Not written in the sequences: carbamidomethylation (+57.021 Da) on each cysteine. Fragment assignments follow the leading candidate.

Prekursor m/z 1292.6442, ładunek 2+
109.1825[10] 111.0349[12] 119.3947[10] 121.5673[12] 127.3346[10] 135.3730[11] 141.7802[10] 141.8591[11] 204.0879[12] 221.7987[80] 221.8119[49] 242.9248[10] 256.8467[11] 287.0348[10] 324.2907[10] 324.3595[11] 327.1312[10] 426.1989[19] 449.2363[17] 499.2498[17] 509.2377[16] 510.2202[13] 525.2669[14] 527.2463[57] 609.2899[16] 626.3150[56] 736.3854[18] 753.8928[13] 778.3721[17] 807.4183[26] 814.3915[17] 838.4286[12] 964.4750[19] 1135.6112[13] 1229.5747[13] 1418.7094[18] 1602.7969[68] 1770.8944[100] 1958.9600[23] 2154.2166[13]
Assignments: 449.2363 y4, 736.3854 y7 +SSL, 807.4183 y8 +A, 1135.6112 y11 +SQL, 1418.7094 y14 +PDA, 1602.7969 y16 +PS, 1770.8944 y18 +PA, 1958.9600 y20 +ST, 527.2463 b5, 626.3150 b6 +V, 814.3915 b8 +ST, 509.2377 b5-H2O, 510.2202 b5-NH3, 609.2899 b6-NH3, 964.4750 b10-H2O, 499.2498 a5, 327.1312 int(PN[Deamidated]N), 426.1989 int(PN[Deamidated]NV), 525.2669 int(PN[Deamidated]NVV)
Peptide candidates:
1. TPN[Deamidated]NVVSTPAPSPDASQLASSLSSQK	65%
2. TPNN[Deamidated]VVSTPAPSPDASQLASSLSSQK	25%
Protein's organism: Homo sapiens
Observed mass: 2583.274 Da

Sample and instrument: The sample is from Homo sapiens. Recorded for this sample: material: kidney tissue; method: LC-MS/MS, Q Exactive HF. Peptides were generated by digestion with trypsin. Fragmented by HCD.